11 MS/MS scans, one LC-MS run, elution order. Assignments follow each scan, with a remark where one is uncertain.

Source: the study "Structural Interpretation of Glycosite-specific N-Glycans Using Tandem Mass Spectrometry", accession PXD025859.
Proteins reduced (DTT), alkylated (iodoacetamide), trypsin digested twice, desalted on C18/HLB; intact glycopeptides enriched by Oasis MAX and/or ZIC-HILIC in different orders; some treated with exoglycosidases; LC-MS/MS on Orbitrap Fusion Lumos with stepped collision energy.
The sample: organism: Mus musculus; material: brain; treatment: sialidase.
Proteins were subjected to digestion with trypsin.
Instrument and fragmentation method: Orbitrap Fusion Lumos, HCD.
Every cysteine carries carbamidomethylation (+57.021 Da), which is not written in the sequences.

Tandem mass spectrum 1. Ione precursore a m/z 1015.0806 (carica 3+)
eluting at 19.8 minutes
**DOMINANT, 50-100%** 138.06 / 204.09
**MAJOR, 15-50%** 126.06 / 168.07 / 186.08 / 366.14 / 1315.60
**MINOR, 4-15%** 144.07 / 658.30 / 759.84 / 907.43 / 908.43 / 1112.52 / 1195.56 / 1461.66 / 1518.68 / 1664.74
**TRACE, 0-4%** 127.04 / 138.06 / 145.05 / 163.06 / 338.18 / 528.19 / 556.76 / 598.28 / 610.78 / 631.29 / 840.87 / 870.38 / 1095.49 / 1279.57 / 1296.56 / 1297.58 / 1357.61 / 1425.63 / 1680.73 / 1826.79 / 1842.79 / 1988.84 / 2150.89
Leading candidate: KN[Glycan:HexNAc4Hex6Fuc1]ASNMEYR (prob. 90%)
Modified residues: an N-glycan of composition HexNAc4Hex6Fuc1 on N2; Explained intensity: 82%; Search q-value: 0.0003
Assignments: 338.18 is y(2), 870.38 is y(7), 138.06 is HexNAc fragment, 144.07 is HexNAc fragment, 168.07 is HexNAc-2H2O, 186.08 is HexNAc-H2O, 204.09 is HexNAc, 366.14 is HexHexNAc, 528.19 is Hex2HexNAc, 556.76 is Y0^2, 658.30 is Y1^2, 759.84 is Y2^2, 840.87 is Y3^2, 1112.52 is Y0, 1315.60 is Y1, 1461.66 is Y1+Fuc, 1518.68 is Y2, 1664.74 is Y2+Fuc, 1680.73 is Y3, 1842.79 is Y4

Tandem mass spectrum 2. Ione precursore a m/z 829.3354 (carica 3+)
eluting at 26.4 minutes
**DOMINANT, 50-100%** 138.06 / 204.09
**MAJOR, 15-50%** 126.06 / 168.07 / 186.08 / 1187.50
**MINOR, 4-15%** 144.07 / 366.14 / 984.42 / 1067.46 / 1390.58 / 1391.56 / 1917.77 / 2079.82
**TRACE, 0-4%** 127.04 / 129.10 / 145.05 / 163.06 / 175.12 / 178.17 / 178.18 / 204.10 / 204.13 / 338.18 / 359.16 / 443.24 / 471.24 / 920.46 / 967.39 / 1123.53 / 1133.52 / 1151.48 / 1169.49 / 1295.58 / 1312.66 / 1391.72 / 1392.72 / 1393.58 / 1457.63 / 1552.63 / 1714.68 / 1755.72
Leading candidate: N[Glycan:HexNAc5Hex3]ASNMEYR (prob. 90%)
Modified residues: an N-glycan of composition HexNAc5Hex3 on N1; Explained intensity: 71%; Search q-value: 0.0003
Assignments: 175.12 is y(1), 338.18 is y(2), 138.06 is HexNAc fragment, 144.07 is HexNAc fragment, 168.07 is HexNAc-2H2O, 186.08 is HexNAc-H2O, 204.09 is HexNAc, 366.14 is HexHexNAc, 984.42 is Y0, 1187.50 is Y1, 1390.58 is Y2, 1552.63 is Y3, 1714.68 is Y4

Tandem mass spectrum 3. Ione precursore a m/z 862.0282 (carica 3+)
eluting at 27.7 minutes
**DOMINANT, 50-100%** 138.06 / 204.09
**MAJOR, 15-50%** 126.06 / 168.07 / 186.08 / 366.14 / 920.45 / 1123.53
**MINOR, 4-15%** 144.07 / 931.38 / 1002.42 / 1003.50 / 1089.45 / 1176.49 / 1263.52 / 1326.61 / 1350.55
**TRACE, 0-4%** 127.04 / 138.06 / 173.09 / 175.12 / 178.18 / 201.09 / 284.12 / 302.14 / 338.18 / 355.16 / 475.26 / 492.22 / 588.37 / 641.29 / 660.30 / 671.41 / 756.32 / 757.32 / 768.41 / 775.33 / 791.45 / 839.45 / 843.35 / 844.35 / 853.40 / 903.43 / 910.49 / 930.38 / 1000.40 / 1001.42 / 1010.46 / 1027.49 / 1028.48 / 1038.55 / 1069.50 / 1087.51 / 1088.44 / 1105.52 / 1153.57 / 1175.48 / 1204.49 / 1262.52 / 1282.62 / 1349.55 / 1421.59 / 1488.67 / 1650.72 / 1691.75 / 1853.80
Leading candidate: LSVECAN[Glycan:HexNAc5Hex4]K (prob. 90%)
Modified residues: an N-glycan of composition HexNAc5Hex4 on N7; Explained intensity: 69%; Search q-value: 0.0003
Assignments: 492.22 is y(4), 660.30 is b(6), 302.14 is y(5)-18^2, 756.32 is b(7)-18, 757.32 is b(7)-17, 138.06 is HexNAc fragment, 144.07 is HexNAc fragment, 168.07 is HexNAc-2H2O, 186.08 is HexNAc-H2O, 204.09 is HexNAc, 366.14 is HexHexNAc, 920.45 is Y0, 1123.53 is Y1, 1326.61 is Y2, 1488.67 is Y3, 1650.72 is Y4

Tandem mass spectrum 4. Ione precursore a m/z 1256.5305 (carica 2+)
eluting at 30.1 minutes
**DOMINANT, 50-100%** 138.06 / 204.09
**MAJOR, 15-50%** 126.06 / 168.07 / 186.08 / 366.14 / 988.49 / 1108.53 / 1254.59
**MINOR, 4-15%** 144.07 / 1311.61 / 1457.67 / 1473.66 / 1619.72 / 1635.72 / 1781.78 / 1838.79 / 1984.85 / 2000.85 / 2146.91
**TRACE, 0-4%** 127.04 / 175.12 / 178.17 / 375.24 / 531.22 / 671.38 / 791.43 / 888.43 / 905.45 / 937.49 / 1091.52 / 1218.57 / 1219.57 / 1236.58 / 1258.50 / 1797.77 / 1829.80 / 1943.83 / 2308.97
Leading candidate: AMDN[Glycan:HexNAc4Hex4Fuc1]VTVR (prob. 90%)
Modified residues: an N-glycan of composition HexNAc4Hex4Fuc1 on N4; Explained intensity: 74%; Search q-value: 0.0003
Assignments: 175.12 is y(1), 375.24 is y(3), 531.22 is b(5), 138.06 is HexNAc fragment, 144.07 is HexNAc fragment, 168.07 is HexNAc-2H2O, 186.08 is HexNAc-H2O, 204.09 is HexNAc, 366.14 is HexHexNAc, 905.45 is Y0, 1108.53 is Y1, 1254.59 is Y1+Fuc, 1311.61 is Y2, 1457.67 is Y2+Fuc, 1473.66 is Y3, 1635.72 is Y4, 1797.77 is Y5

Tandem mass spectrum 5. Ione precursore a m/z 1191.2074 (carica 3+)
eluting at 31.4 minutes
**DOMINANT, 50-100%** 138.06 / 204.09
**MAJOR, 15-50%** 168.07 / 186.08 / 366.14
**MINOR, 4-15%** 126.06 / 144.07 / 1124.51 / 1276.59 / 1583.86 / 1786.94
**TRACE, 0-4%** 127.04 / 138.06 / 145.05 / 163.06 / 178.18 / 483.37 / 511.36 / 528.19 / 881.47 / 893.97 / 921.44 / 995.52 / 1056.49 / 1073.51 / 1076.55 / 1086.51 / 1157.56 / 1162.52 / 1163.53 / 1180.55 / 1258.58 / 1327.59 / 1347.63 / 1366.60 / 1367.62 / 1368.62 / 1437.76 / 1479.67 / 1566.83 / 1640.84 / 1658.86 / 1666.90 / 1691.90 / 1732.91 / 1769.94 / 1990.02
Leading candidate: unassigned

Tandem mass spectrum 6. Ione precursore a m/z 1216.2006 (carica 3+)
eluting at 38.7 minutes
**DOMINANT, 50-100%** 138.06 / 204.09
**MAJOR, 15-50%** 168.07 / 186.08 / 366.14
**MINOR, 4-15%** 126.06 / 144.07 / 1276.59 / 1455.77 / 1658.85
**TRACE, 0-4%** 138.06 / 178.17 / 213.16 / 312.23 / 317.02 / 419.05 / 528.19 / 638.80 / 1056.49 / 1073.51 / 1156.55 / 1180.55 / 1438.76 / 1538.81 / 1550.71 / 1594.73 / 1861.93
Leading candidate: VLVAPPSEEAN[Glycan:HexNAc6Hex6]TTK (prob. 90%)
Modified residues: an N-glycan of composition HexNAc6Hex6 on N11; Explained intensity: 90%; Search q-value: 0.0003
Assignments: 1073.51 is y(10), 213.16 is b(2), 312.23 is b(3), 1056.49 is y(10)-17, 138.06 is HexNAc fragment, 144.07 is HexNAc fragment, 168.07 is HexNAc-2H2O, 186.08 is HexNAc-H2O, 204.09 is HexNAc, 366.14 is HexHexNAc, 528.19 is Hex2HexNAc, 1455.77 is Y0, 1658.85 is Y1, 1861.93 is Y2

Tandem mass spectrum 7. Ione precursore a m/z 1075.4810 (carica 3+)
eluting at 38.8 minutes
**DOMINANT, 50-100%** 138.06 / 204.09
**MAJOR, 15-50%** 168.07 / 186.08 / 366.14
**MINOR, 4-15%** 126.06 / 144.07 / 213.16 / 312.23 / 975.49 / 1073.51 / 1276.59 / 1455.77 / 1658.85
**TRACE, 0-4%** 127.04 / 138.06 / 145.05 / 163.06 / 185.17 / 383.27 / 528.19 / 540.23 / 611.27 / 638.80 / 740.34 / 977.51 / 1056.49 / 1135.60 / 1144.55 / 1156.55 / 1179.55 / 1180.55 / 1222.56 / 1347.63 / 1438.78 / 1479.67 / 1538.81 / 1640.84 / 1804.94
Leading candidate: VLVAPPSEEANTTK with an N-glycan of about 1769 Da, composition not settled (prob. 90%)
Assignments: 1073.51 is y(10), 1144.55 is y(11), 213.16 is b(2), 312.23 is b(3), 383.27 is b(4), 1056.49 is y(10)-17, 185.17 is a(2), 138.06 is HexNAc fragment, 144.07 is HexNAc fragment, 168.07 is HexNAc-2H2O, 186.08 is HexNAc-H2O, 204.09 is HexNAc, 366.14 is HexHexNAc, 528.19 is Hex2HexNAc, 1455.77 is Y0, 1658.85 is Y1, 540.23 is internal-PPSEE, 611.27 is internal-PPSEEA

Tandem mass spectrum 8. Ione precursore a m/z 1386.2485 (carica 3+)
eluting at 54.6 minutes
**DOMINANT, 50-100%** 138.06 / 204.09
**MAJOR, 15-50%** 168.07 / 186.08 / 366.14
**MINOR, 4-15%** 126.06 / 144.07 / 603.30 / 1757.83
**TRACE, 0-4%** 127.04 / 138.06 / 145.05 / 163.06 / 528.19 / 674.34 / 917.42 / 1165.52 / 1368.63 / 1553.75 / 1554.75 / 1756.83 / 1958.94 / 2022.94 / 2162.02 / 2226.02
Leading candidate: AVISMLNETM[Oxidation]NEAPEETK, glycosylated (about 2134 Da of glycan, composition uncertain) (prob. 90%)
Assignments: 603.30 is y(5), 674.34 is y(6), 917.42 is y(8), 1165.52 is y(10), 138.06 is HexNAc fragment, 144.07 is HexNAc fragment, 168.07 is HexNAc-2H2O, 186.08 is HexNAc-H2O, 204.09 is HexNAc, 366.14 is HexHexNAc, 528.19 is Hex2HexNAc, 2022.94 is Y0, 2226.02 is Y1

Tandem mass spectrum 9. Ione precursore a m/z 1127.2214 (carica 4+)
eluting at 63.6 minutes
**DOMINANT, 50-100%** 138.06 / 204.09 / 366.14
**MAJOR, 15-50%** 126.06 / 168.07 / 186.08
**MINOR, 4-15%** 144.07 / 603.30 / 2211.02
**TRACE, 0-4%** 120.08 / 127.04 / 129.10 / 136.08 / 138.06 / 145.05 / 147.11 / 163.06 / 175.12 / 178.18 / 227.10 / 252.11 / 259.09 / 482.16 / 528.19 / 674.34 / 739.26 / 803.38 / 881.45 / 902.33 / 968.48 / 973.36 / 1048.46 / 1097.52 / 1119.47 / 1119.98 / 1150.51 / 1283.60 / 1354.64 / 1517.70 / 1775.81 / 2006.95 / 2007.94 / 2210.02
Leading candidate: AVISMLNETMNEAPEETK carrying about 2499 Da of N-glycan of unsettled composition (prob. 90%)
Assignments: 147.11 is y(1), 603.30 is y(5), 674.34 is y(6), 803.38 is y(7), 1048.46 is y(9), 129.10 is y(1)-18, 138.06 is HexNAc fragment, 144.07 is HexNAc fragment, 168.07 is HexNAc-2H2O, 186.08 is HexNAc-H2O, 204.09 is HexNAc, 366.14 is HexHexNAc, 528.19 is Hex2HexNAc, 2006.95 is Y0, 2210.02 is Y1, 227.10 is internal-PE, 259.09 is internal-EE, 2007.94 is Y0 iso1, 2211.02 is Y1 iso1

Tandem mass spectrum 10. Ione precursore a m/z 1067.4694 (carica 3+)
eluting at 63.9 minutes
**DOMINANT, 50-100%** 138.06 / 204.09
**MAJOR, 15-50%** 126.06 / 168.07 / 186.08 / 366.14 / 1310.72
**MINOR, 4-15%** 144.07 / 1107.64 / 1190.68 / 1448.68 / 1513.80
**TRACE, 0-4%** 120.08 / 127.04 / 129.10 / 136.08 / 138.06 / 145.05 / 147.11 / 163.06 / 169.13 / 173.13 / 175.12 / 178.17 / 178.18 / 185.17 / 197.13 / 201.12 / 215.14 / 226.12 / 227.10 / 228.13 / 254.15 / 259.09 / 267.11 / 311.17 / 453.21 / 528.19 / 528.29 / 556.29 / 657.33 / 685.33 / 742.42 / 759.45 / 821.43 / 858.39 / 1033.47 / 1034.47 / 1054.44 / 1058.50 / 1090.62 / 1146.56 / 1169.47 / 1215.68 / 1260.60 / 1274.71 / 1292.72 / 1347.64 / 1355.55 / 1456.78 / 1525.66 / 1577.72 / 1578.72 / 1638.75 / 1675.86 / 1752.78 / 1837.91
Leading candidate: VLTLAN[Glycan:HexNAc4Hex7Fuc1]FTTK (prob. 90%)
Modified residues: an N-glycan of composition HexNAc4Hex7Fuc1 on N6; Explained intensity: 76%; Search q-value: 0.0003
Assignments: 147.11 is y(1), 759.45 is b(7), 129.10 is y(1)-18, 742.42 is b(7)-17, 185.17 is a(2), 138.06 is HexNAc fragment, 144.07 is HexNAc fragment, 168.07 is HexNAc-2H2O, 186.08 is HexNAc-H2O, 204.09 is HexNAc, 366.14 is HexHexNAc, 528.19 is Hex2HexNAc, 1107.64 is Y0, 1310.72 is Y1, 1456.78 is Y1+Fuc, 1513.80 is Y2, 1675.86 is Y3, 1837.91 is Y4, 197.13 is internal-LT-18, 215.14 is internal-LT, 120.08 is immonium F

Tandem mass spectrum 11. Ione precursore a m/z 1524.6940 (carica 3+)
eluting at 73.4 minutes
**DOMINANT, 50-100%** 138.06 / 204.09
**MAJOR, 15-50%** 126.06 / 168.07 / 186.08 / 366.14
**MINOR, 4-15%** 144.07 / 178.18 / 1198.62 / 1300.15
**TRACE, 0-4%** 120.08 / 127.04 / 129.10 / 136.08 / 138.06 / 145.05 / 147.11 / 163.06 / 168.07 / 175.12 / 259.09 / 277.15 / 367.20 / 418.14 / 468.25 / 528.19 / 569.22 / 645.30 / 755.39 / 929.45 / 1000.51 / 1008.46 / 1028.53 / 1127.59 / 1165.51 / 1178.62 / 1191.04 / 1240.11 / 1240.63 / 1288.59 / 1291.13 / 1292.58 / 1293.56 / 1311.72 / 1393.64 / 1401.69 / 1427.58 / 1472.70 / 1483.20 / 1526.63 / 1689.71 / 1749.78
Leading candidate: YIITWDHVVALSNESTVTGYK, glycosylated (about 2175 Da of glycan, composition uncertain), taking the precursor as the M+1 isotope peak (prob. 90%)
Assignments: 147.11 is y(1), 367.20 is y(3), 468.25 is y(4), 755.39 is y(7), 277.15 is b(2), 929.45 is b(7), 1028.53 is b(8), 1127.59 is b(9), 1198.62 is b(10), 1311.72 is b(11), 129.10 is y(1)-18, 138.06 is HexNAc fragment, 144.07 is HexNAc fragment, 168.07 is HexNAc-2H2O, 186.08 is HexNAc-H2O, 204.09 is HexNAc, 366.14 is HexHexNAc, 528.19 is Hex2HexNAc, 1300.15 is Y1^2, 1401.69 is Y2^2, 136.08 is immonium Y